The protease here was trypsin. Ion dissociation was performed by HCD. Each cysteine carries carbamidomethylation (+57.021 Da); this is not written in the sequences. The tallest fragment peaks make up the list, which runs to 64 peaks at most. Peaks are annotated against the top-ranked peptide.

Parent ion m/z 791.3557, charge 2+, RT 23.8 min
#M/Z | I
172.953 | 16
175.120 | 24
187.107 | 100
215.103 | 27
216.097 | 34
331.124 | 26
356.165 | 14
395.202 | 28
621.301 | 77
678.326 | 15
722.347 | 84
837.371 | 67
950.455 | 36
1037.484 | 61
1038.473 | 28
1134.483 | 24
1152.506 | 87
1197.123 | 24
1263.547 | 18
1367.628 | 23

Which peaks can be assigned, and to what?
175.120 y1 +R | 395.202 y3 +GY | 621.301 y5 +PE | 722.347 y6 +T | 837.371 y7 +D | 950.455 y8 +L | 1037.484 y9 +S | 1152.506 y10 +D | 1367.628 y12 +SQ | 215.103 b2 +DV | 1263.547 y11-NH3 | 187.107 a2 | 216.097 internal SQ | 331.124 internal SQD

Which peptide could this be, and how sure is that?
DVSQDSLDTPEGYR (high)

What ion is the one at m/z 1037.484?
m/z 1037.484 is assigned as y9, that is, the last 9 residues (SLDTPEGYR), charge 1+.

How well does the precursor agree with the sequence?
The error is +0.9 ppm relative to the theoretical m/z of 791.3550.

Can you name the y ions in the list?
y1, y3, y5, y6, y7, y8, y9, y10 and y12.